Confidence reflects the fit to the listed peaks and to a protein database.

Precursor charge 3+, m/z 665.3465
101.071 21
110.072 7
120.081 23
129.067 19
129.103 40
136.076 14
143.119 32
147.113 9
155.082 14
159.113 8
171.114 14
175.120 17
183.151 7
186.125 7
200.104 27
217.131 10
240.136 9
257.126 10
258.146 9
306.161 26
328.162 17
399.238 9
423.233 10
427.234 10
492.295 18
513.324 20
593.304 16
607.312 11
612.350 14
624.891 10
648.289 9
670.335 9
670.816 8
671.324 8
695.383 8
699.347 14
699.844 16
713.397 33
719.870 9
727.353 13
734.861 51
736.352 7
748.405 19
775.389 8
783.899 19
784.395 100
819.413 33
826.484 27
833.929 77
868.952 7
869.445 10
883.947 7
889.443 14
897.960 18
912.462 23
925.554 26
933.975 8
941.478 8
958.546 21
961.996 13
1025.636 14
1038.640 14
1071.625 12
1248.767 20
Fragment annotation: 101.071 is Q immonium | 120.081 is F immonium | 129.103 is y1-H2O | 143.119 is a2 | 147.113 is y1 | 171.114 is b2 | 240.136 is b3-H2O | 258.146 is b3 | 607.312 is y6 | 670.816 is y12 2+ | 671.324 is y12 2+ isotope | 727.353 is y13 2+ | 775.389 is y14-NH3 2+ | 783.899 is y14 2+ | 819.413 is y15 2+ | 868.952 is y16 2+ | 912.462 is y17 2+
Best candidate: GLSVALLERDDFAQGTSSK
Assignment confidence: probable, 90%
Close rivals: nothing close
Chemical formula: C85H140N24O31
Bond coverage: 8 of 18
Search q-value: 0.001
Protein match: Glycerol-3-phosphate dehydrogenase (C3Y92_12695, A0A4P6HLH1)
Location: 38-56
Measured neutral mass: 1993.018 Da
Looks chimeric with: GKTYANIPIIVITGHTGLK [z=3] - 186.125 is b2 | 612.350 is y6 | 713.397 is y7 | 748.405 is b7 | 826.484 is y8 | 925.554 is y9 | 958.546 is b9 | 1038.640 is y10 | 1071.625 is b10 | 1248.767 is y12

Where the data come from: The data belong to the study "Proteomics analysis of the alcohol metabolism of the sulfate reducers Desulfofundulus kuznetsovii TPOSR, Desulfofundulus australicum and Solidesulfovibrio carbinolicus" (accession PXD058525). Recorded for this sample: material: cells; genotype: wild type; treatment: electron donor: methanol; dose: 20 mM; medium: sulfate basal medium with cobalt and vitamin B12; time: mid-exponential phase. Proteins were proteolysed with trypsin. Fragmentation was carried out by HCD, with Orbitrap Exploris 480 as the instrument.